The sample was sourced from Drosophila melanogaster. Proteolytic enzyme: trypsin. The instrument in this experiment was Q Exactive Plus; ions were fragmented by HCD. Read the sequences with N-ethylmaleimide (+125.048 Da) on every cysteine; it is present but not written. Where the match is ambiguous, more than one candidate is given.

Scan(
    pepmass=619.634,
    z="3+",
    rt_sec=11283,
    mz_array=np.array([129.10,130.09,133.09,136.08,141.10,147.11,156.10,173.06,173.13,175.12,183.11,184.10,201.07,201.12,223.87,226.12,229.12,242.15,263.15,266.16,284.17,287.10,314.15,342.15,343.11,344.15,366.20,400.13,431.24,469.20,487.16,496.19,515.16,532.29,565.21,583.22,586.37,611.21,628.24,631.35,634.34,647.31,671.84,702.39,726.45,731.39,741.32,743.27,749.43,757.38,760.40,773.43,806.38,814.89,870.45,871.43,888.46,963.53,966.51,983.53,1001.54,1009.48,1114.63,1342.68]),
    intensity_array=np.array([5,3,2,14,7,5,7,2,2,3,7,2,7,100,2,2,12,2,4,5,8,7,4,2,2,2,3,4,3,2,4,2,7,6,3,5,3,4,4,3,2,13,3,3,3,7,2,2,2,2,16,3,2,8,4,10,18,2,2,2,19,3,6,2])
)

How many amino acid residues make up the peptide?
It has 15 residues.

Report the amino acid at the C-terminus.
Lysine [K].

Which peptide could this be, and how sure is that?
DIDGNCLLQIDTFHK - confident, 99%

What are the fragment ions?
201.12  a2
1001.54  y8
888.46  y7
760.40  y6
647.31  y5
229.12  b2
871.43  y14++
284.17  y2
814.89  y13++
515.16  internal-DGNC
287.10  internal-DGN
1114.63  y9
532.29  y4
147.11  y1
129.10  y1-H2O
266.16  y2-H2O
400.13  internal-GNC
314.15  internal-CL-CO
870.45  y7-H2O
671.84  y10++
431.24  y3
130.09  y1-NH3
342.15  internal-CL
173.06  internal-DG
242.15  internal-LQ
757.38  y12++
344.15  b3
1342.68  y10
806.38  y13-NH3++
743.27  b6
343.11  internal-NC
983.53  y8-H2O

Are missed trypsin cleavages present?
None.

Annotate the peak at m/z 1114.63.
The identity of the m/z 1114.63 peak is y9: the last 9 residues (LLQIDTFHK), charge 1+.

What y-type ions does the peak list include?
y1, y2, y3, y4, y5, y6, y7, y8, y9, y10, y12, y13 and y14.

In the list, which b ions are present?
b2, b3 and b6.